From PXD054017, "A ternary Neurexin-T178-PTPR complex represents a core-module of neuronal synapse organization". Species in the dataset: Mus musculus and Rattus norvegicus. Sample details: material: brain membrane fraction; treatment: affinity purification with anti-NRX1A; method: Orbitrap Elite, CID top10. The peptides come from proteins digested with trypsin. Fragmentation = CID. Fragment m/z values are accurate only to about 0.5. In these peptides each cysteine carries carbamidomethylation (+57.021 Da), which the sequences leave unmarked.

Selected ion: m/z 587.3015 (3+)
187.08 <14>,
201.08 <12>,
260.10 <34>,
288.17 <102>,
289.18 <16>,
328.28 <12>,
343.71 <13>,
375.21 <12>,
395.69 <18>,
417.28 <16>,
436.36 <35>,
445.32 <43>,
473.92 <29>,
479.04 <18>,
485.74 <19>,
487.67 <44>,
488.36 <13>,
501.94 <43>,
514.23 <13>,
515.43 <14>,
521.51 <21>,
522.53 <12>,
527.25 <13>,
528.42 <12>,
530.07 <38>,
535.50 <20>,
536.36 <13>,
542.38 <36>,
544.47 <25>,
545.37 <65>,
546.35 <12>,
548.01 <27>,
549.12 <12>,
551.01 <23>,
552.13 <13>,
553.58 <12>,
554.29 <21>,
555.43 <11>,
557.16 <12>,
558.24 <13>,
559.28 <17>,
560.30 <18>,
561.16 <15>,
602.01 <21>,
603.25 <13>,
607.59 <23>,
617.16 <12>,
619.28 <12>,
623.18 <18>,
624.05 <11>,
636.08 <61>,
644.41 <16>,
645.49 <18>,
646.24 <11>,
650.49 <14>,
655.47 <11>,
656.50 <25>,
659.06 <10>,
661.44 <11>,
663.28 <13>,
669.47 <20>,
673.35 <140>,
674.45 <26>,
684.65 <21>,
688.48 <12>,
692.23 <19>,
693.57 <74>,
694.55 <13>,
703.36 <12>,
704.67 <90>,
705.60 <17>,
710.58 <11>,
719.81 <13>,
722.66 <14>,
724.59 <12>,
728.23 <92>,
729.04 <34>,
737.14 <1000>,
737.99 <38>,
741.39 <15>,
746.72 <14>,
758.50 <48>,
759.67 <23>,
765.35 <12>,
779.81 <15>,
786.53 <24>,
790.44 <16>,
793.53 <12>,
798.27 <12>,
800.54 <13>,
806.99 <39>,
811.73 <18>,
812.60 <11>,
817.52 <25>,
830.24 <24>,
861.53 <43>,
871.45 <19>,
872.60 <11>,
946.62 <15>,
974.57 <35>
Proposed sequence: TWSDEKNLLQQELR
Match probability: 99%
Chemical formula: C76H122N22O26
Monoisotopic mass: 1758.8901 Da
Mass error: -4.2 ppm
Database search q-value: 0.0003
From protein: Microtubule cross-linking factor 1 (Mtcl1, Q3UHU5)
Position in protein: 1009-1022
Species: Mus musculus
Measured neutral mass: 1758.883 Da
Residues whose order the peaks leave open: W2-S3, E5-N7, Q11-R14
Assignments: 737.14 y12^2+ or b12^2+; 673.35 y5; 288.17 y2 or b2; 693.57 y11^2+; 545.37 y4; 636.08 y10^2+; 861.53 b7; 974.57 b8; 260.10 a2; 674.45 y5 13C; 544.47 b9^2+; 786.53 y6; 830.24 y13^2+; 546.35 y4 13C